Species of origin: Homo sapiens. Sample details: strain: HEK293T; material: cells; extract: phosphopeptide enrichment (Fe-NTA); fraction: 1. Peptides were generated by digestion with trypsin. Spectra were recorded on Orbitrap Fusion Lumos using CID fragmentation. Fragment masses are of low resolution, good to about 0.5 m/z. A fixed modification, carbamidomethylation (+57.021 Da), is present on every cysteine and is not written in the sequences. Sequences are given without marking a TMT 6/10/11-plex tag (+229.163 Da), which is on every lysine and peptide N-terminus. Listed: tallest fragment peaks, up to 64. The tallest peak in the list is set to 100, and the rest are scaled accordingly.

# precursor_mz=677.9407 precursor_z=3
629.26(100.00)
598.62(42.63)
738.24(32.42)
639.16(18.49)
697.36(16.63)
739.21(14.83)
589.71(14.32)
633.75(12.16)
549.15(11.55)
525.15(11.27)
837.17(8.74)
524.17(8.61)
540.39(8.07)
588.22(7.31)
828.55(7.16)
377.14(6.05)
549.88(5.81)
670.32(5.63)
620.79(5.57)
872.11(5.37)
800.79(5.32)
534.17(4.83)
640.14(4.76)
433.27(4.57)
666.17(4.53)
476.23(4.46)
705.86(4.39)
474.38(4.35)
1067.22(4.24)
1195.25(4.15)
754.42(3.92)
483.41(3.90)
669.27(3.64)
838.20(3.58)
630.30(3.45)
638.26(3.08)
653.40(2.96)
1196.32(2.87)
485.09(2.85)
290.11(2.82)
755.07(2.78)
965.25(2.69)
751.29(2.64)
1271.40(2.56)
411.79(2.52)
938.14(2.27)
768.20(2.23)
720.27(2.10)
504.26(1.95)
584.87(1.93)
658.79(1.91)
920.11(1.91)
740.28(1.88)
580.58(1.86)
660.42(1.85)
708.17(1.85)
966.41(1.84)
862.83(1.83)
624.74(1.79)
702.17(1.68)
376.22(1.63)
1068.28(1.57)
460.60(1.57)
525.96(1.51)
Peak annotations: 629.26 y10-H2O^2; 598.62 b8^2 or b9-H3PO4^2; 738.24 y6; 639.16 y5; 697.36 b10^2 or y12-H3PO4^2; 549.15 b8-H3PO4^2; 525.15 b7-H2O^2; 837.17 y7; 524.17 y4; 377.14 y3; 534.17 b7^2; 640.14 y5 M+1; 705.86 b11-H3PO4^2; 1067.22 b7; 1195.25 b8; 838.20 y7 M+1; 638.26 y10^2; 485.09 b7-H3PO4^2; 290.11 y2; 965.25 y8; 938.14 b6; 720.27 y6-H2O; 966.41 y8 M+1; 1068.28 b7 M+1
ID: SS[Phospho]GSET[Phospho]EQVVDFSDR (long shot); S[Phospho]SGS[Phospho]ETEQVVDFSDR (long shot); SS[Phospho]GS[Phospho]ETEQVVDFSDR (long shot); S[Phospho]SGSET[Phospho]EQVVDFSDR (long shot)
Measured neutral mass: 2030.800 Da